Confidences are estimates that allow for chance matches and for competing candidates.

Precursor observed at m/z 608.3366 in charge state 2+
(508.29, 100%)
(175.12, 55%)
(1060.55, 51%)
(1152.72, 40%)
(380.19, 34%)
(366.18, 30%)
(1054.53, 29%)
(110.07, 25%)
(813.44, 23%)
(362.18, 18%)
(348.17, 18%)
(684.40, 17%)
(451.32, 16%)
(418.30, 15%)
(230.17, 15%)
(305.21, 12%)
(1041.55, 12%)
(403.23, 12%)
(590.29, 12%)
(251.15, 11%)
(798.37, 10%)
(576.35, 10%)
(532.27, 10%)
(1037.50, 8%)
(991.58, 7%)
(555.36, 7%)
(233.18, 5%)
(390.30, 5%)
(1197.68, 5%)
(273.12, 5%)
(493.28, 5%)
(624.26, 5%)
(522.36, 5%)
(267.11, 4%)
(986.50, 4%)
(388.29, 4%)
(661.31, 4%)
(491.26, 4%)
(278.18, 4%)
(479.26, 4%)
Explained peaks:
| m/z | ion |
|---|---|
| 175.12 | y1 |
| 403.23 | y3 |
| 532.27 | y4 |
| 661.31 | y5 |
| 798.37 | y6 |
| 418.30 | b1 |
| 555.36 | b2 |
| 684.40 | b3 |
| 813.44 | b4 |
| 1041.55 | b6 |
| 273.12 | y2-NH3 |
| 390.30 | a1 |
| 110.07 | imm H |
| 305.21 | intact tag |
Putative IDs:
* [+304.2071]-LHEEIDR [very high]
Modifications: a TMTpro tag on the N-terminus
Chemical formula: C46[13C]7H87N13[15N]2O17
Theoretical neutral mass: 1214.6580 Da
Intensity explained: 32%
Backbone bonds with an ion: 5 of 6
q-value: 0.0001
From protein: Cytochrome P450 2E1 (Cyp2e1, Q05421)
Species: Mus musculus

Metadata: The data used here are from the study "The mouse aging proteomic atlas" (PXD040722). The specimen is from Mus musculus. Sample conditions: strain: C57BL/6J; genotype: wild type; mixed in run: ages 6, 15, 24 and 30 months. Digestion enzyme: trypsin. Spectra were acquired on Orbitrap Fusion Lumos.